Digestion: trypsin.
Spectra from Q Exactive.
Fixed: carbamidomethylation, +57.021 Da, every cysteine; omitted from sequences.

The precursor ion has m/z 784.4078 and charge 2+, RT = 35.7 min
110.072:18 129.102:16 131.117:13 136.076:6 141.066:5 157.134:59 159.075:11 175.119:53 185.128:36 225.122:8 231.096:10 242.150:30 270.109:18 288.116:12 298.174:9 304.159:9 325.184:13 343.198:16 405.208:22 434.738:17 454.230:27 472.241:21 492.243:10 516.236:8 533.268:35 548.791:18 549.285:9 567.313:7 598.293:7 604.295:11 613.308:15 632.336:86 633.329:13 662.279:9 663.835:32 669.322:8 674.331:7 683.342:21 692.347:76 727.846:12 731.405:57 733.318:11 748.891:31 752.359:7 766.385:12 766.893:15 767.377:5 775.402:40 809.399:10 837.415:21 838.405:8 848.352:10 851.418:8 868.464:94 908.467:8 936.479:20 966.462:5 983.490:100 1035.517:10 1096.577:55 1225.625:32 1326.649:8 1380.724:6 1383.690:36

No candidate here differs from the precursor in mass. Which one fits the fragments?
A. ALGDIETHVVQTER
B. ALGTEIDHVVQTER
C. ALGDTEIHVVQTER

Selected: B, ALGTEIDHVVQTER. Count the b and y ions that match: 17 for A, 25 for B and 17 for C.

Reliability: almost certain, 99%
Peak assignments:
immonium H 110.07
GT-H2O internal 141.07
a2 157.13
GT internal 159.08
y1 175.12
b2 185.13
TE internal 231.10
b3 242.15
GTE-H2O internal 270.11
GTE internal 288.12
y2 304.16
b4-H2O 325.18
b4 343.20
y3 405.21
y7^2 434.74
b5-H2O 454.23
b5 472.24
y8^2 492.24
y4-NH3 516.24
y4 533.27
y9^2 548.79
b6-H2O 567.31
y10^2 613.31
y5 632.34
y11^2 663.84
y12-H2O^2 683.34
y12^2 692.35
y6 731.41
y13^2 748.89
precursor-H2O^2 775.40
b8 837.42
y7 868.46
b9 936.48
y8-NH3 966.46
y8 983.49
y9 1096.58
y10 1225.63
y11 1326.65
y12 1383.69